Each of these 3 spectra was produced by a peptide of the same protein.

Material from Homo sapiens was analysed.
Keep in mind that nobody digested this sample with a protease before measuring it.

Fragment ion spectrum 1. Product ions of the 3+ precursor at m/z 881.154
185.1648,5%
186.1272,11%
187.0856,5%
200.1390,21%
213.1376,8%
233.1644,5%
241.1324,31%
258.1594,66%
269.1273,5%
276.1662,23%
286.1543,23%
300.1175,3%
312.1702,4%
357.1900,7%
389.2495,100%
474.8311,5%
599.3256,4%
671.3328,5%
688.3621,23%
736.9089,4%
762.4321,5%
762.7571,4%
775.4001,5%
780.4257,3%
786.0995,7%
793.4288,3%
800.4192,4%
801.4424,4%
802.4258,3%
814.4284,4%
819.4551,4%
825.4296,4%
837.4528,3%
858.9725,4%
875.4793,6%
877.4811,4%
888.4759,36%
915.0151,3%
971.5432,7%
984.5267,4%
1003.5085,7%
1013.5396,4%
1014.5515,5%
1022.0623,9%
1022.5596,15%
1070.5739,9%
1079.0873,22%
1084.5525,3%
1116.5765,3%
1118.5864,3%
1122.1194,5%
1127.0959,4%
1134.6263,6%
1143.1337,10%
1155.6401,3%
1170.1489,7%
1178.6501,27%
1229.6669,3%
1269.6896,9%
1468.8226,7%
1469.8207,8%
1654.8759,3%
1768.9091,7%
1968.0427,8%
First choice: WVAKNTNNKISRLLDSLPSDTRL 99%
Peak annotations: y3-H2O++ at 186.1272, int(AK) at 200.1390, a2 at 258.1594, b2 at 286.1543, int(PSD) at 300.1175, b3 at 357.1900, y3 at 389.2495, b5 at 599.3256, y6-NH3 at 671.3328, y6 at 688.3621, y13++ at 736.9089, y21+++ at 786.0995, y7 at 801.4424, b7 at 814.4284, precursor-NH3+++ at 875.4793, b15++ at 877.4811, y8 at 888.4759, y17++ at 971.5432, y9 at 1003.5085, y18-NH3++ at 1013.5396, y18++ at 1022.0623, y18++ 13C at 1022.5596, y19-NH3++ at 1070.5739, y19++ at 1079.0873, y10 at 1116.5765, b20-NH3++ at 1118.5864, b20++ at 1127.0959, y20-NH3++ at 1134.6263, y20++ at 1143.1337, y21-NH3++ at 1170.1489, y21++ at 1178.6501, y11 at 1229.6669

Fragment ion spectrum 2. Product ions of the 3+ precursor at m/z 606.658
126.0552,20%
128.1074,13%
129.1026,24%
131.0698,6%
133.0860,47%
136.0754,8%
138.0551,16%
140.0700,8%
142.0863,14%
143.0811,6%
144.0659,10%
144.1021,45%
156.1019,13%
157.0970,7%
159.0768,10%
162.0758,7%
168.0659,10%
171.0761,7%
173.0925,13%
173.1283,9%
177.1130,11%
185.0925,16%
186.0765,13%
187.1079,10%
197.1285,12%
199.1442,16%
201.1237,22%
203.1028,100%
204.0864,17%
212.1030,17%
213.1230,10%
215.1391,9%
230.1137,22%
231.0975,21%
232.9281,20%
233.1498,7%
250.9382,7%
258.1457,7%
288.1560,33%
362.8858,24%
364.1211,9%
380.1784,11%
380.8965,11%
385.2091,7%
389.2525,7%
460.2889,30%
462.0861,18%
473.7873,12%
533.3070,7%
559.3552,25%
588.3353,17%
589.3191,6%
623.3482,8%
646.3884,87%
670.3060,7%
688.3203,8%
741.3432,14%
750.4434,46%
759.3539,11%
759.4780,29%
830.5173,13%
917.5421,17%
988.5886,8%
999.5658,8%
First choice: TETGVEAAAASAISVARTL 99%
Peak annotations: a2 at 203.1028, int(AAS-H2O) at 212.1030, y2-H2O at 215.1391, int(AAS) at 230.1137, b2 at 231.0975, y2 at 233.1498, int(TGV) at 258.1457, y3 at 389.2525, y4 at 460.2889, y5 at 559.3552, y6 at 646.3884, b7-H2O at 670.3060, b7 at 688.3203, b8-H2O at 741.3432, b8 at 759.3539, y7 at 759.4780, y8 at 830.5173, y9 at 917.5421, y10 at 988.5886

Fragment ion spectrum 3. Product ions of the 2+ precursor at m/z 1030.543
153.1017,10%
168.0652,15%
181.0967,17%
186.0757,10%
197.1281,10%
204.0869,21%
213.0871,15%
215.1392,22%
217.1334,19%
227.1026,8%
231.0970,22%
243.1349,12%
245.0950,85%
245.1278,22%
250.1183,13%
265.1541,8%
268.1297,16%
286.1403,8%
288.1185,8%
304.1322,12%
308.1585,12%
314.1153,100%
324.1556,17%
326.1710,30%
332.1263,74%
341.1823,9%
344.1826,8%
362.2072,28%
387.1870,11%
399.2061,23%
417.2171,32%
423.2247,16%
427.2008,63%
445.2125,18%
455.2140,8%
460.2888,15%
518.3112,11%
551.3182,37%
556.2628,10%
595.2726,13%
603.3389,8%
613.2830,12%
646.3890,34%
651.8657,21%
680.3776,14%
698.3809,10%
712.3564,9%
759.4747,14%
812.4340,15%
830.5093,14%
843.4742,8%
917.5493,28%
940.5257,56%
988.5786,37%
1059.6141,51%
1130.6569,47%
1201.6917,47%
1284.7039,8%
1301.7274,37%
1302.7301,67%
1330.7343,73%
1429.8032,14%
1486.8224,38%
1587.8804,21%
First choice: ELTETGVEAAAASAISVARTL 99%
Peak annotations: a2 at 215.1392, b2 at 243.1349, int(GVE-H2O) at 268.1297, int(GVE) at 286.1403, int(ETG) at 288.1185, b3-H2O at 326.1710, b3 at 344.1826, int(ETGV) at 387.1870, b4-H2O at 455.2140, y4 at 460.2888, b5-H2O at 556.2628, b6-H2O at 613.2830, y6 at 646.3890, b7-H2O at 712.3564, y7 at 759.4747, y8 at 830.5093, y9 at 917.5493, y10 at 988.5786, y11 at 1059.6141, y12 at 1130.6569, y13 at 1201.6917, y14 at 1330.7343, y15 at 1429.8032, y16 at 1486.8224, y17 at 1587.8804

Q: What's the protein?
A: Plasma protease C1 inhibitor (SERPING1, P05155).

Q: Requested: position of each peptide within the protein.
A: WVAKNTNNKISRLLDSLPSDTRL (265-287), ELTETGVEAAAASAISVARTL (448-468), TETGVEAAAASAISVARTL (450-468).

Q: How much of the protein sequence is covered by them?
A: That is 44 of 500 residues, so 9%.